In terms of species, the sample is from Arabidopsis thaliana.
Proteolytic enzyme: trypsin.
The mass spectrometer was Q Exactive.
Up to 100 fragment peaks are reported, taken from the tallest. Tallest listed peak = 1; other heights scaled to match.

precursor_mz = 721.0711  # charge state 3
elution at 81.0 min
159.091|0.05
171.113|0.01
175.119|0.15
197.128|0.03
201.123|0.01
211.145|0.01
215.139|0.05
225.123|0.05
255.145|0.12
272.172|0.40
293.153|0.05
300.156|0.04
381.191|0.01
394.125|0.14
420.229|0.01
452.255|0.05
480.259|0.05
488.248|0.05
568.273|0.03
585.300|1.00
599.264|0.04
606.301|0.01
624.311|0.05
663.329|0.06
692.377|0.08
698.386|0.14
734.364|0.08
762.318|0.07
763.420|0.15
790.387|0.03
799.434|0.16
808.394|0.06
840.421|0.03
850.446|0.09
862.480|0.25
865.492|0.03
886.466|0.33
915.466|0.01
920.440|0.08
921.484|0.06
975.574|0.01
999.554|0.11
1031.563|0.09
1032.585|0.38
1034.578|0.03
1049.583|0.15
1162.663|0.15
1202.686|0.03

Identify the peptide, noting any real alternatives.
- KLPPWVGSPSILSTLPSEPR [high, 99%]

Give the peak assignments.
159.091  immonium W
175.119  y1
197.128  int TL-18
201.123  int SI
211.145  int LP
215.139  int TL
255.145  y2-17
272.172  y2
293.153  y5^2+
381.191  int PPW
480.259  int PPWV
488.248  y4
568.273  y5-17
585.300  y5
624.311  int PPWVGS
692.377  y13^2+
698.386  y6
799.434  y7
865.492  b8
886.466  y8
999.554  y9
1031.563  b10-18
1049.583  b10
1162.663  b11

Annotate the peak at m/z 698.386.
What appears at m/z 698.386 is y6, namely the last 6 residues (LPSEPR), charge 1+.

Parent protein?
(thale cress) hypothetical protein (AT9943_LOCUS15273, A0A7G2EYQ5), residues 132 to 151 (not unique: other genes encoding it, 4).

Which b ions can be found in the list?
b8, b10 and b11.

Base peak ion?
The peak at m/z 585.300 belongs to y5, i.e. the last 5 residues (PSEPR), charge 1+.